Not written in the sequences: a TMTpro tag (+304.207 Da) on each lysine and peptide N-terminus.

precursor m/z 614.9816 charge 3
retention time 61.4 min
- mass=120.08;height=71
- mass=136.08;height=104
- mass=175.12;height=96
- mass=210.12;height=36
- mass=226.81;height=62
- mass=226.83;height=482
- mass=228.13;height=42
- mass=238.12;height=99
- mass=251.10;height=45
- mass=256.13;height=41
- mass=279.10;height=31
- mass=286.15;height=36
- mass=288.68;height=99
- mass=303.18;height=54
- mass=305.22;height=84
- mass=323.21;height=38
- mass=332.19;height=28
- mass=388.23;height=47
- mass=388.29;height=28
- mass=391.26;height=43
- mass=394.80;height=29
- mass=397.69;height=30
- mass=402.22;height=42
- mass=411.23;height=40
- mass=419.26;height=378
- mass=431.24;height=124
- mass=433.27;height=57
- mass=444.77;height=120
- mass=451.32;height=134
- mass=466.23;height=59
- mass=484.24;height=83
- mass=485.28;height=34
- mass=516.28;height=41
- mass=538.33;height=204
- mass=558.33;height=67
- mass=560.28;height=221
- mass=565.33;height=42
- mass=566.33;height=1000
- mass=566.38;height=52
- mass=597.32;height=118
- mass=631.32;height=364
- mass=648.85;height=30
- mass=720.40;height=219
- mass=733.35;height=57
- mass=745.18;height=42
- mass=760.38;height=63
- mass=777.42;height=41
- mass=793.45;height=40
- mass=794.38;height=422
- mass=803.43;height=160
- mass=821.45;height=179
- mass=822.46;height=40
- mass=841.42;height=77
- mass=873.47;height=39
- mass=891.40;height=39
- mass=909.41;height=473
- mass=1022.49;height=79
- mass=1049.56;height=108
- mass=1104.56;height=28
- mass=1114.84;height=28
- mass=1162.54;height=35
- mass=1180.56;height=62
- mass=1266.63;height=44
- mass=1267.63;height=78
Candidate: NFPGTLDYAEQQR 99%
Mods: only the fixed ones
Explained intensity: 69%
Backbone bonds with an ion: 12 of 12
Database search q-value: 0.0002
Order taken from the database: none
Ions assigned: 175.12: y(1) +R | 303.18: y(2) +Q | 431.24: y(3) +Q | 560.28: y(4) +E | 631.32: y(5) +A | 794.38: y(6) +Y | 397.69: y(6) 2+ | 909.41: y(7) +D | 1022.49: y(8) +L | 1180.56: y(10) +GT | 419.26: b(1) +N | 566.33: b(2) +F | 720.40: b(4) +PG | 821.45: b(5) +T | 1049.56: b(7) +LD | 286.15: y(2)-NH3 | 891.40: y(7)-H2O | 803.43: b(5)-H2O | 1266.63: b(9)-NH3 | 391.26: a(1) | 538.33: a(2) | 793.45: a(5) | 238.12: PGT-H2O internal | 251.10: DY-CO internal | 256.13: PGT internal | 279.10: DY internal | 484.24: PGTLD internal | 120.08: imm F | 136.08: imm Y | 305.22: intact tag

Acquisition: Enzyme: trypsin. The measurements were made on Orbitrap Fusion Lumos.